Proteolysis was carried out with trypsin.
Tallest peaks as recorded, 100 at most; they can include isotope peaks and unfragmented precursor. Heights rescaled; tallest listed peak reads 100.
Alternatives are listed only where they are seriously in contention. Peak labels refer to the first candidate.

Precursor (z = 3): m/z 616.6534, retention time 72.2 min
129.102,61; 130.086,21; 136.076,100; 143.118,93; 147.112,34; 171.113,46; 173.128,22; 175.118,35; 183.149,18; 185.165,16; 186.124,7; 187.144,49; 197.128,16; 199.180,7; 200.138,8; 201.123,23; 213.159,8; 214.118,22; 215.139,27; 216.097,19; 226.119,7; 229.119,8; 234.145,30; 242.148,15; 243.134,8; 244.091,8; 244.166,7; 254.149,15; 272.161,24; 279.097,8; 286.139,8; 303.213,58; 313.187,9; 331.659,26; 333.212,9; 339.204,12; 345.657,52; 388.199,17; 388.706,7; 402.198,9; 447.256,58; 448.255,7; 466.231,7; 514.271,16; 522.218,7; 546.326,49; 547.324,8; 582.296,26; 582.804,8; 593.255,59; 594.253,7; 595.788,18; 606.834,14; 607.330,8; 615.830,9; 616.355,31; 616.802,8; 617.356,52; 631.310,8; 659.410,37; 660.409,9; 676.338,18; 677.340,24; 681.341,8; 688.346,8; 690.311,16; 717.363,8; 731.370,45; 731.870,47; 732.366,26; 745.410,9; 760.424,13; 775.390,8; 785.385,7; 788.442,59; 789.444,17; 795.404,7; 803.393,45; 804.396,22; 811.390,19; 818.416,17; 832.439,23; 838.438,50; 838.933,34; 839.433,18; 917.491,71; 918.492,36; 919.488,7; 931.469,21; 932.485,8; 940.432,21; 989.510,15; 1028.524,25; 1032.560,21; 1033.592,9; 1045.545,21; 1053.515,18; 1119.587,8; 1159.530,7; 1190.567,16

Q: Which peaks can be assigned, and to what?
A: 129.102 [y1-H2O]; 130.086 [y1-NH3]; 136.076 [imm(Y)]; 147.112 [y1]; 234.145 [y2]; 279.097 [b2]; 313.187 [int. VNV]; 333.212 [y3]; 339.204 [int. PLQ]; 345.657 [b6++]; 402.198 [b7++]; 447.256 [y4]; 466.231 [b8++]; 514.271 [y9-H2O++]; 522.218 [b4]; 546.326 [y5]; 547.324 [y5 M+1]; 593.255 [b5]; 594.253 [b5 M+1]; 659.410 [y6]; 660.409 [y6 M+1]; 690.311 [b6]; 785.385 [b7-H2O]; 788.442 [y7]; 789.444 [y7 M+1]; 803.393 [b7]; 804.396 [b7 M+1]; 917.491 [y8]; 918.492 [y8 M+1]; 919.488 [y8 M+2]; 1028.524 [y9-NH3]; 1045.545 [y9]

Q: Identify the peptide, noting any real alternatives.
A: YDKDAPLQEELVNVSK
Reliability: confident, 99%
Close rivals: none

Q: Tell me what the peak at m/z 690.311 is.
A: m/z 690.311, ion b6, the first 6 residues (YDKDAP), charge 1+.

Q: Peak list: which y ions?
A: y1, y2, y3, y4, y5, y6, y7, y8 and y9.

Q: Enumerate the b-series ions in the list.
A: b2, b4, b5, b6, b7 and b8.

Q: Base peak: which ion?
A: m/z 136.076 is imm(Y): the immonium ion of tyrosine.